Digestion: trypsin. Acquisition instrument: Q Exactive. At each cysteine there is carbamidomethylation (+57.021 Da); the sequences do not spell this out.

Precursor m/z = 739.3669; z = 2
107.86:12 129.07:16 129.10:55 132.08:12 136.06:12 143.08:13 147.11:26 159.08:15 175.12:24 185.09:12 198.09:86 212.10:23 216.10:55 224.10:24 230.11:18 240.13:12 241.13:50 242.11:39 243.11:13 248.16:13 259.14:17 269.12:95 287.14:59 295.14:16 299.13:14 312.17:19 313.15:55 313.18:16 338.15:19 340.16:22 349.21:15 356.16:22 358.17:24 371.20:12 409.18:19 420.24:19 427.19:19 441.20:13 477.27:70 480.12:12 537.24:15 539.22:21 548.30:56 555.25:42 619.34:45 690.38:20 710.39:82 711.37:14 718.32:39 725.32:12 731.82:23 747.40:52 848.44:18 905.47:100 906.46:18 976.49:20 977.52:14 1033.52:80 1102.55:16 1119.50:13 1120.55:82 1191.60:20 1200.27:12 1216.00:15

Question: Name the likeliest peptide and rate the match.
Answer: AGSAASGAGTGAAAGATTK, 99%

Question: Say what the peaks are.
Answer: b2 = 129.07, y1-H2O = 129.10, internal-AA = 143.08, y1 = 147.11, internal-SA = 159.08, b3-H2O = 198.09, internal-SAA-H2O = 212.10, b3 = 216.10, internal-SAA = 230.11, y2 = 248.16, a4 = 259.14, b4-H2O = 269.12, b4 = 287.14, b5-H2O = 340.16, y3 = 349.21, b5 = 358.17, y4 = 420.24, b6-H2O = 427.19, y5 = 477.27, y6 = 548.30, b8-H2O = 555.25, y7 = 619.34, y8 = 690.38, y9 = 747.40, y10 = 848.44, y11 = 905.47, y12 = 976.49, y13 = 1033.52, y14-H2O = 1102.55, y14 = 1120.55, y15 = 1191.60

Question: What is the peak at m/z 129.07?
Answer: m/z 129.07 is due to b2, that is, the first 2 residues (AG), charge 1+.

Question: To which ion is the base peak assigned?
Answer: The annotation at m/z 905.47 is y11, which stands for the last 11 residues (GTGAAAGATTK), charge 1+.

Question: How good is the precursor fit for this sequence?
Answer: Calc. m/z 739.3657, error +1.6 ppm.

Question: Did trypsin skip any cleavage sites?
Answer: Missed cleavages: none.